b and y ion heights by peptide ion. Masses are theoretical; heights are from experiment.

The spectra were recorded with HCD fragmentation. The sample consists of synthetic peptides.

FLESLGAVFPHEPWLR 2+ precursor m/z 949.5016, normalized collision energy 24
175.119,"110" (y1)
261.160,"110" (b2)
288.203,"20" (y2)
390.202,"90" (b3)
474.282,"20" (y3)
477.234,"110" (b4)
541.283,"20" (y8²⁺)
571.335,"490" (y4)
590.318,"70" (b5)
590.817,"20" (y9²⁺)
626.335,"20" (y10²⁺)
647.340,"50" (b6)
654.846,"80" (y11²⁺)
700.378,"140" (y5)
711.388,"60" (y12²⁺)
718.377,"140" (b7)
754.904,"190" (y13²⁺)
817.445,"220" (b8)
819.425,"180" (y14²⁺)
837.437,"50" (y6)
875.967,"30" (y15²⁺)
934.489,"1000" (y7)
964.514,"130" (b9)
1081.558,"710" (y8)
1180.626,"310" (y9)
1198.625,"50" (b11)
1251.663,"120" (y10)
1308.685,"470" (y11)
1327.668,"210" (b12)
1421.769,"50" (y12)
1508.801,"50" (y13)
1637.844,"30" (y14)
1723.884,"30" (b15)

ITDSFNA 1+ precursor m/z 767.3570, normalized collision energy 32
204.098,"660" (y2)
215.139,"1000" (b2)
330.166,"520" (b3)
351.166,"210" (y3)
417.198,"680" (b4)
564.266,"270" (b5)

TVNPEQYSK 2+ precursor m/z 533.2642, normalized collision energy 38
147.113,"710" (y1)
201.123,"910" (b2)
234.145,"380" (y2)
315.166,"370" (b3)
376.185,"240" (y6²⁺)
397.208,"410" (y3)
525.267,"400" (y4)
654.309,"330" (y5)
751.362,"1000" (y6)
865.405,"470" (y7)

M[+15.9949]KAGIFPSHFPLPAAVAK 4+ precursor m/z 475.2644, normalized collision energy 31
147.113,"300" (y1)
218.150,"260" (y2)
259.144,"40" (b5²⁺)
276.138,"100" (b2)
278.676,"530" (y6²⁺)
317.218,"160" (y3)
347.175,"40" (b3)
388.255,"280" (y4)
404.196,"40" (b4)
459.293,"290" (y5)
461.259,"30" (y13³⁺)
493.250,"380" (b9²⁺)
517.280,"470" (b5)
525.808,"70" (y10²⁺)
556.345,"1000" (y6)
566.784,"560" (b10²⁺)
569.324,"30" (y11²⁺)
615.310,"170" (b11²⁺)
617.851,"220" (y12²⁺)
664.349,"90" (b6)
671.852,"160" (b12²⁺)
691.385,"30" (y13²⁺)
766.482,"520" (y8)
848.433,"30" (b8)
913.551,"160" (y9)

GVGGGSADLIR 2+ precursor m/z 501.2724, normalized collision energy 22
157.097,"400" (b2)
175.119,"40" (y1)
214.119,"80" (b3)
271.140,"60" (b4)
288.203,"30" (y2)
328.162,"30" (b5)
366.206,"30" (y7²⁺)
394.717,"50" (y8²⁺)
401.287,"30" (y3)
415.194,"20" (b6)
423.227,"340" (y9²⁺)
472.762,"40" (y10²⁺)
516.314,"70" (y4)
587.351,"120" (y5)
674.383,"90" (y6)
731.405,"130" (y7)
788.426,"210" (y8)
827.426,"30" (b10)
845.448,"1000" (y9)

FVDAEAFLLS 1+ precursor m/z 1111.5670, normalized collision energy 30
247.144,"200" (b2)
362.171,"620" (b3)
433.208,"330" (b4)
562.251,"430" (b5)
633.288,"1000" (b6)
780.356,"630" (b7)
893.440,"220" (b8)

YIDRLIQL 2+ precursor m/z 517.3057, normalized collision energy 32
132.102,"340" (y1)
260.160,"150" (y2)
274.645,"40" (b4²⁺)
277.155,"120" (b2)
331.187,"80" (b5²⁺)
548.283,"270" (b4)
642.430,"70" (y5)
661.367,"490" (b5)
757.457,"1000" (y6)
774.451,"860" (b6)
870.541,"270" (y7)
902.509,"480" (b7)

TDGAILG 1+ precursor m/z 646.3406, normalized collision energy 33
189.123,"60" (y2)
217.082,"90" (b2)
274.103,"490" (b3)
302.207,"30" (y3)
345.140,"1000" (b4)
458.225,"310" (b5)
571.309,"30" (b6)

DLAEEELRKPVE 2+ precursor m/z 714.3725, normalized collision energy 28
148.060,"40" (y1)
229.118,"1000" (b2)
247.129,"50" (y2)
300.155,"530" (b3)
344.182,"590" (y3)
429.198,"170" (b4)
435.756,"20" (y7²⁺)
472.277,"170" (y4)
500.277,"130" (y8²⁺)
558.241,"70" (b5)
564.798,"250" (y9²⁺)
591.312,"150" (b10²⁺)
600.317,"820" (y10²⁺)
628.378,"210" (y5)
640.846,"210" (b11²⁺)
656.859,"310" (y11²⁺)
687.283,"80" (b6)
741.462,"210" (y6)
800.367,"20" (b7)
870.504,"200" (y7)
956.468,"90" (b8)
999.547,"270" (y8)
1084.563,"240" (b9)
1128.589,"150" (y9)
1199.627,"50" (y10)

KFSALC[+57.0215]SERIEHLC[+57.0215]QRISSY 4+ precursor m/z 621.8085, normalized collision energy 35
182.081,"1000" (y1)
269.113,"111" (y2)
276.171,"62" (b2)
356.145,"25" (y3)
363.203,"12" (b3)
434.240,"25" (b4)
457.213,"12" (y7²⁺)
486.910,"12" (b12³⁺)
513.755,"37" (y8²⁺)
540.269,"25" (b9²⁺)
582.285,"74" (y9²⁺)
625.330,"49" (y5)
646.637,"25" (y15³⁺)
661.332,"99" (b11²⁺)
684.331,"74" (y16³⁺)
707.354,"37" (b6)
708.010,"99" (y17³⁺)
729.862,"111" (b12²⁺)
737.021,"259" (y18³⁺)
753.389,"136" (y6)
781.399,"37" (y12²⁺)
786.044,"173" (y19³⁺)
889.436,"148" (y14²⁺)
913.420,"272" (y7)
969.451,"321" (y15²⁺)
1025.994,"148" (y16²⁺)
1026.504,"309" (y8)
1061.512,"111" (y17²⁺)
1105.028,"111" (y18²⁺)